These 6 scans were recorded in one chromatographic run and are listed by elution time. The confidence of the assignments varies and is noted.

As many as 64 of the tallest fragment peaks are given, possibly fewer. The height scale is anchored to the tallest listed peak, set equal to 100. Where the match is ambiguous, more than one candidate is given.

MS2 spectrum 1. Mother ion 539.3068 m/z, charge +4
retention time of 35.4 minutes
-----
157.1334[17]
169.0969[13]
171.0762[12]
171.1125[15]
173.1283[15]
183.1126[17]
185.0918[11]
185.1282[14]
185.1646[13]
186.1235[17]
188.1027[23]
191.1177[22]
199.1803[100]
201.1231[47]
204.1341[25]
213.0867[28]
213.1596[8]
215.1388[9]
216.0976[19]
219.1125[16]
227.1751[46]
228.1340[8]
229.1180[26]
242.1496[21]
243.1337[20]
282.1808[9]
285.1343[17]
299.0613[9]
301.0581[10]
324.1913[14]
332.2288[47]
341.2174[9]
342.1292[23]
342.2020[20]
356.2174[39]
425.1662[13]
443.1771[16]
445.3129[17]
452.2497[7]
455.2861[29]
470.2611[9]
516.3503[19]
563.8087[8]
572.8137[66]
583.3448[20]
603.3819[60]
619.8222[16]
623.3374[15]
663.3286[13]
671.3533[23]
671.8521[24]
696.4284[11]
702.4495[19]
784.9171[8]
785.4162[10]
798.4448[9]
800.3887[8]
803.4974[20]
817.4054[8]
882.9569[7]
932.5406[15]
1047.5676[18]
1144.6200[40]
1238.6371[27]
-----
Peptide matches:
#1 LIEVIAGVNTPDETVSAIKK[Carbamidomethyl] (about even)
#2 LIEVIAGVNTPDETVSAIK[Carbamidomethyl]K (less likely)
Neutral mass: 2153.198 Da
Matched peaks for the leading candidate: y1 204.1341, y2 332.2288, y3 445.3129, y4 516.3503, y5 603.3819, y6 702.4495, y7 803.4974, y8 932.5406, y9 1047.5676, y10 1144.6200, y10 2+ 572.8137, y11 2+ 623.3374, b2 227.1751, b3 356.2174, b4 455.2861, b7 696.4284, y1-H2O 186.1235, y10-H2O 2+ 563.8087, y12-H2O 2+ 671.3533, y12-NH3 2+ 671.8521, y15-H2O 2+ 784.9171, y15-NH3 2+ 785.4162, a2 199.1803, internal-IA-CO 157.1334, internal-TV-CO 173.1283, internal-TV-H2O 183.1126, internal-PD-CO 185.0918, internal-IA 185.1282, internal-VI-CO 185.1646, internal-NT-CO 188.1027, internal-TV 201.1231, internal-PD 213.0867, internal-VI 213.1596, internal-IE-CO 215.1388, internal-NT 216.0976, internal-AGV 228.1340, internal-EV 229.1180, internal-IAG 242.1496, internal-IE 243.1337, internal-IEV-H2O 324.1913, internal-VIAG 341.2174, internal-PDE 342.1292, internal-IEV 342.2020, internal-TPDE 443.1771

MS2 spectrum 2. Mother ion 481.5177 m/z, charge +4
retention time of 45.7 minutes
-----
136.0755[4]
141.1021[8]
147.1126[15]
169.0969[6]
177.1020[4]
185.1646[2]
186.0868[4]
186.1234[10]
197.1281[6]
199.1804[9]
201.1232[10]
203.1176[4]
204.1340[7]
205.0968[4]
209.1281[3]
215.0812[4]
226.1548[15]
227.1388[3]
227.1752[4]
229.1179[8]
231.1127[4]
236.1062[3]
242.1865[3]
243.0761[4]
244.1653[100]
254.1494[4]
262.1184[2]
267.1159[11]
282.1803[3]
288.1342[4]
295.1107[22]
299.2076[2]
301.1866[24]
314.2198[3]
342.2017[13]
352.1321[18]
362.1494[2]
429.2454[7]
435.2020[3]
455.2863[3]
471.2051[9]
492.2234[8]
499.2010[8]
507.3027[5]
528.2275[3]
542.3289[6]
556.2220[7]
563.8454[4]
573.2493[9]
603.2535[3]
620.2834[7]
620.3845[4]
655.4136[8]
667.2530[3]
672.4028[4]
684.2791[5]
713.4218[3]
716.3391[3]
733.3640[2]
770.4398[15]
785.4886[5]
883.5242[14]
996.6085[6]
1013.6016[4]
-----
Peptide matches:
#1 M[Oxidation]FGFGQLIDILK[Carbamidomethyl]KDPK (less likely)
#2 M[Oxidation]FGFGQLIDILKK[Carbamidomethyl]DPK (less likely)
Neutral mass: 1922.042 Da
Matched peaks for the leading candidate: y1 147.1126, y2 244.1653, y5 672.4028, y6 785.4886, y8 1013.6016, y8 2+ 507.3027, y9 2+ 563.8454, y10 2+ 620.3845, b2 295.1107, b3 352.1321, b4 499.2010, b5 556.2220, b6 684.2791, y2-H2O 226.1548, y2-NH3 227.1388, b2-CH4SO 231.1127, b3-CH4SO 288.1342, b4-CH4SO 435.2020, b5-CH4SO 492.2234, b6-CH4SO 620.2834, b6-NH3 667.2530, b7-CH4SO 733.3640, a2 267.1159, a4 471.2051, a5 528.2275, internal-FG-CO 177.1020, internal-GQ 186.0868, internal-LI-CO 199.1804, internal-ID-CO 201.1232, internal-FG 205.0968, internal-LI 227.1752, internal-ID 229.1179, internal-GFG 262.1184, internal-LK[Carbamidomethyl] 299.2076, internal-K[Carbamidomethyl]K 314.2198, internal-LID 342.2017, internal-K[Carbamidomethyl]KD 429.2454, internal-LIDI 455.2863, internal-LK[Carbamidomethyl]KD 542.3289

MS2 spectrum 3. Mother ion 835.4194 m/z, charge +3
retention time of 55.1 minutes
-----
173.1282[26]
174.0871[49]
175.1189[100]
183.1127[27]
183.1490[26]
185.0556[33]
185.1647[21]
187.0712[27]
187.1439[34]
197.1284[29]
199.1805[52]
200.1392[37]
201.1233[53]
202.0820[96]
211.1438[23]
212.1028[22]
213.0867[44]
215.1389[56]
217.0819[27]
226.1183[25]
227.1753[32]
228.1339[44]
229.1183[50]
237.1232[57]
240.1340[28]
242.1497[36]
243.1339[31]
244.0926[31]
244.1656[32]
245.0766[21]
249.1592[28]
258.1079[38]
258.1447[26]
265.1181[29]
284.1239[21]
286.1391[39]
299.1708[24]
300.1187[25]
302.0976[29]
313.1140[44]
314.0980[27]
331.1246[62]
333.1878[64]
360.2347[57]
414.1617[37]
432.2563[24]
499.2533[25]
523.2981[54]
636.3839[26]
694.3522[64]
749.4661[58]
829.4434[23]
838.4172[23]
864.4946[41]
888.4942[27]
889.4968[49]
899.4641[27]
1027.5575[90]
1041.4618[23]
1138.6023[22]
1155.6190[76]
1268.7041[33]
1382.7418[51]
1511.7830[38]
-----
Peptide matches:
#1 NSETYLN[Deamidated]GLENLQYDLLYGKR (more likely than not)
#2 NSETYLNGLENLQYDLLYGKR with an M+1 precursor (less likely)
Neutral mass: 2503.236 Da
Matched peaks for the leading candidate: y1 175.1189, y3 360.2347, y4 523.2981, y5 636.3839, y6 749.4661, y7 864.4946, y8 1027.5575, y9 1155.6190, y10 1268.7041, y11 1382.7418, y12 1511.7830, b2 202.0820, b3 331.1246, b2-NH3 185.0556, b3-H2O 313.1140, b3-NH3 314.0980, b4-H2O 414.1617, a2 174.0871, internal-LN[Deamidated]G 286.1391

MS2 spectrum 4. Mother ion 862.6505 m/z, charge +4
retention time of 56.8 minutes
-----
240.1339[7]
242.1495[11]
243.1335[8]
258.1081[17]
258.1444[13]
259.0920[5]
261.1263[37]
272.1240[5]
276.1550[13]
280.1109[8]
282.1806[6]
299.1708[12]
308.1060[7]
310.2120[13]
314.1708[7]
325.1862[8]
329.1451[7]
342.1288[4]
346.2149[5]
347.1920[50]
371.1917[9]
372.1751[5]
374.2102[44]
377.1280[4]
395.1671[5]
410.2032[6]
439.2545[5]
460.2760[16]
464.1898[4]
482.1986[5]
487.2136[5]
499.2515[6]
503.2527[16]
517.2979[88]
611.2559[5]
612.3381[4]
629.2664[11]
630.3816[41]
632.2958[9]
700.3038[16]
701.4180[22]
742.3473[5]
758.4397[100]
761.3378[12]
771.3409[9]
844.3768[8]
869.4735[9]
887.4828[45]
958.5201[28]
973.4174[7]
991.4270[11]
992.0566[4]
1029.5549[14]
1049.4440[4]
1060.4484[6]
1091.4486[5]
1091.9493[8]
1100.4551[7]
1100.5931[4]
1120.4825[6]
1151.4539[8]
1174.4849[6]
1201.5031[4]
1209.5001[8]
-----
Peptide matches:
#1 M[Oxidation]LLEEETEC[Carbamidomethyl]FC[Carbamidomethyl]FLAGHESFAAAEGAIGIAEK with an M+1 precursor (almost certain)
Monoisotopic mass: 3445.5516 Da | Intensity explained: 85% | Neutral mass: 3446.573 Da (M+1 peak)
Matched peaks: y2 276.1550, y3 347.1920, y4 460.2760, y5 517.2979, y6 630.3816, y7 701.4180, y8 758.4397, y9 887.4828, y10 958.5201, y11 1029.5549, y12 1100.5931, b2 261.1263, b3 374.2102, b4 503.2527, b5 632.2958, b6 761.3378, b8 991.4270, b9 1151.4539, b18 2+ 1100.4551, b20 2+ 1209.5001, y2-H2O 258.1444, y9-H2O 869.4735, b3-CH4SO 310.2120, b4-CH4SO 439.2545, b7-H2O 844.3768, b8-H2O 973.4174, b18-H2O 2+ 1091.4486, a3 346.2149, internal-LAG 242.1495, internal-LE 243.1335, internal-AEG 258.1081, internal-EE 259.0920, internal-AAE 272.1240, internal-C[Carbamidomethyl]F-CO 280.1109, internal-GAIG 299.1708, internal-C[Carbamidomethyl]F 308.1060, internal-IAE 314.1708, internal-AAEG 329.1451, internal-EGAI 371.1917, internal-LEE 372.1751, internal-AGHE 395.1671, b18-H2O 2+ isotope 1091.9493

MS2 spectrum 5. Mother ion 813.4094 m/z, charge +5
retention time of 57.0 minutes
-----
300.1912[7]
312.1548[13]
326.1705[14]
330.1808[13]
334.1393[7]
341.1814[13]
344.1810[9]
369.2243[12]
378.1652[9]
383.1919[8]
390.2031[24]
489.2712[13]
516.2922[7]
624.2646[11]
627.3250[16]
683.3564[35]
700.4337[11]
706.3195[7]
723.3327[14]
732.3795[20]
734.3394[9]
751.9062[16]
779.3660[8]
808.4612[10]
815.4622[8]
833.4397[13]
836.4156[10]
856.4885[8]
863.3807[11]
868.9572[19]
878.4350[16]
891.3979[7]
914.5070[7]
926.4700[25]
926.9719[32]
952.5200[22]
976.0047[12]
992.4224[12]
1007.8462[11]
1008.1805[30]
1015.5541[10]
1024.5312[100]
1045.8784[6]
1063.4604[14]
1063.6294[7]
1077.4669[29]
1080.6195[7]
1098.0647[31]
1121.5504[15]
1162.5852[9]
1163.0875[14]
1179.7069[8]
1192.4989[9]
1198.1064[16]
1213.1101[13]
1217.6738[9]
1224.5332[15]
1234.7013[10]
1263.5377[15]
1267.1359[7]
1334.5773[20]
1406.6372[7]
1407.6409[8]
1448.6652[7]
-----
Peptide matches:
#1 FIEVGC[Carbamidomethyl]GQGEFLSVLTEFPVDAYGVEHKHDLVEIAR with an M+2 precursor (almost certain)
Monoisotopic mass: 4060.0041 Da | Intensity explained: 61% | Neutral mass: 4062.011 Da (M+2 peak)
Matched peaks: y6 700.4337, y7 815.4622, y8 952.5200, y9 1080.6195, y10 1217.6738, y13 2+ 751.9062, y14 2+ 833.4397, y15 2+ 868.9572, y16 2+ 926.4700, y17 2+ 976.0047, y18 2+ 1024.5312, y18 3+ 683.3564, y19 2+ 1098.0647, y19 3+ 732.3795, y20 2+ 1162.5852, y21 2+ 1213.1101, b3 390.2031, b4 489.2712, b6 706.3195, b8 891.3979, b10 1077.4669, b11 1224.5332, b13-H2O 1406.6372, internal-LSV 300.1912, internal-PVD 312.1548, internal-LTE-H2O 326.1705, internal-GEF 334.1393, internal-LTE 344.1810, internal-TEF 378.1652, internal-PVDA 383.1919, y16 2+ isotope 926.9719, y20 2+ isotope 1163.0875, b13-H2O isotope 1407.6409

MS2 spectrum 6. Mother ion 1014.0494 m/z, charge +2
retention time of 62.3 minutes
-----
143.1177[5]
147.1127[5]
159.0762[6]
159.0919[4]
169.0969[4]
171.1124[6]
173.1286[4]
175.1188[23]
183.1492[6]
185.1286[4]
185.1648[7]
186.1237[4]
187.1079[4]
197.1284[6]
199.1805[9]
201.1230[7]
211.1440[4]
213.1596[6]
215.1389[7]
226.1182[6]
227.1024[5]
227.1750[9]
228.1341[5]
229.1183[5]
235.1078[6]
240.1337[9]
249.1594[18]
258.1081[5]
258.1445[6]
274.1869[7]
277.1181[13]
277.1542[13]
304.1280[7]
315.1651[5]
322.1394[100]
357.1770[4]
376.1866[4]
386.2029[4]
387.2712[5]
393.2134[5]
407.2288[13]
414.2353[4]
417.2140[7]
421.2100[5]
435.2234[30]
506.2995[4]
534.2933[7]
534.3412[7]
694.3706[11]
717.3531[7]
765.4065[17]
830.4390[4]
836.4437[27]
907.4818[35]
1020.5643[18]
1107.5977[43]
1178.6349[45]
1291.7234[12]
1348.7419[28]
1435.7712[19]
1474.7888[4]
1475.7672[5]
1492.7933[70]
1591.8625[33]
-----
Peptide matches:
#1 SAYIVGSGLASLAAAC[Carbamidomethyl]FLVR with an M+1 precursor (almost certain)
Monoisotopic mass: 2025.0717 Da | Intensity explained: 85% | Neutral mass: 2026.084 Da (M+1 peak)
Matched peaks: y1 175.1188, y2 274.1869, y3 387.2712, y4 534.3412, y5 694.3706, y6 765.4065, y7 836.4437, y8 907.4818, y9 1020.5643, y10 1107.5977, y11 1178.6349, y12 1291.7234, y13 1348.7419, y14 1435.7712, y15 1492.7933, y16 1591.8625, b2 159.0762, b3 322.1394, b4 435.2234, b5 534.2933, y15-H2O 1474.7888, y15-NH3 1475.7672, b3-H2O 304.1280, b4-H2O 417.2140, b8-H2O 717.3531, b9-H2O 830.4390, a4 407.2288, a5 506.2995, internal-GL-CO 143.1177, internal-GL 171.1124, internal-SL-CO 173.1286, internal-LA 185.1286, internal-IV-CO 185.1648, internal-SL 201.1230, internal-IV 213.1596, internal-AY 235.1078, internal-SGL-H2O 240.1337, internal-YI-CO 249.1594, internal-SGL 258.1445, internal-YI 277.1542, internal-GSGL 315.1651

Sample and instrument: The sample was obtained from Roseburia intestinalis L1-82. The study asks how the gut Firmicute Roseburia intestinalis degrades dietary β-mannans. Cultures grown on YCFA with glucose or acetylated galactoglucomannan (AcGGM) as sole carbon source were compared by label-free proteomics of gel-fractionated proteins. Mid-exponential cultures; bead-beating lysis, TCA precipitation, SDS-PAGE cut into five slices, in-gel tryptic digestion, C18 ZipTip desalting; nanoLC-MS/MS on Q Exactive; MaxQuant label-free quantification. Proteolysis was carried out with trypsin. Which instrument and fragmentation? Q Exactive and HCD.